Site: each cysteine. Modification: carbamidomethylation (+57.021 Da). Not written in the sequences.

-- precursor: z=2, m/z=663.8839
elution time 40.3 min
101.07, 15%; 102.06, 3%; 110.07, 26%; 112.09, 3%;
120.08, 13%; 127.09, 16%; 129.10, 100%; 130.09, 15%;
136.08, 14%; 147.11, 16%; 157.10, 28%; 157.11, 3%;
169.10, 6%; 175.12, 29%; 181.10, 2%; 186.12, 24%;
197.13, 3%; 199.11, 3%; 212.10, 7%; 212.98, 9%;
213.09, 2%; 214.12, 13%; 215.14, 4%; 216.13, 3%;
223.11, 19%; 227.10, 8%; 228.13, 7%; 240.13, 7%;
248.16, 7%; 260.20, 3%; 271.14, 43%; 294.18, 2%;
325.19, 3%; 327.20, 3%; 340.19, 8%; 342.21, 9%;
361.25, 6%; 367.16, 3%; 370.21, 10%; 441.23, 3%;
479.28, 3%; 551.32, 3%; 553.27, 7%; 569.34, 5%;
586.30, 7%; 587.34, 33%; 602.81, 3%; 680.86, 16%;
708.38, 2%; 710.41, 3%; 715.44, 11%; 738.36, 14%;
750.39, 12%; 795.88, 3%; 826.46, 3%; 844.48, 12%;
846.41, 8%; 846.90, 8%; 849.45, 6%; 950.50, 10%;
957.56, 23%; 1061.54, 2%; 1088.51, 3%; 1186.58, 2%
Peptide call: GVNVLEKPELTK (confidence 0.99)
Intensity explained: 57% | Bonds covered: 9 of 11 | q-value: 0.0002 | Protein: Uncharacterized protein (DPMN_120838, A0A9D4GPP2) | Protein positions: 109-120 | Taxon: Dreissena polymorpha | Observed mass: 1325.753 Da | Order not shown by the fragments: G1-V2, P8-E9
Fragment assignments:
101.07, 15% ?; 102.06, 3% imm. E; 110.07, 26% ?; 112.09, 3% ?;
120.08, 13% ?; 127.09, 16% ?; 129.10, 100% a(2); 130.09, 15% y(1)-NH3;
136.08, 14% ?; 147.11, 16% y(1); 157.10, 28% b(2); 157.11, 3% ?;
169.10, 6% ?; 175.12, 29% ?; 181.10, 2% ?; 186.12, 24% int. VN-CO;
197.13, 3% int. LT-H2O; 199.11, 3% int. PE-CO; 212.10, 7% ?; 212.98, 9% ?;
213.09, 2% ?; 214.12, 13% int. VN; 215.14, 4% int. LT; 216.13, 3% ?;
223.11, 19% ?; 227.10, 8% int. PE; 228.13, 7% ?; 240.13, 7% ?;
248.16, 7% y(2); 260.20, 3% ?; 271.14, 43% b(3); 294.18, 2% ?;
325.19, 3% ?; 327.20, 3% int. NVL; 340.19, 8% int. PEL; 342.21, 9% a(4);
361.25, 6% y(3); 367.16, 3% ?; 370.21, 10% b(4); 441.23, 3% int. PELT;
479.28, 3% y(8)^2; 551.32, 3% ?; 553.27, 7% ?; 569.34, 5% y(5)-H2O;
586.30, 7% ?; 587.34, 33% y(5); 602.81, 3% ?; 680.86, 16% ?;
708.38, 2% ?; 710.41, 3% ?; 715.44, 11% y(6); 738.36, 14% ?;
750.39, 12% ?; 795.88, 3% ?; 826.46, 3% y(7)-H2O; 844.48, 12% y(7);
846.41, 8% ?; 846.90, 8% ?; 849.45, 6% ?; 950.50, 10% ?;
957.56, 23% y(8); 1061.54, 2% ?; 1088.51, 3% ?; 1186.58, 2% ?

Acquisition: This sample is of Dreissena polymorpha origin. Proteolytic enzyme: trypsin. These spectra were measured on Q Exactive HF.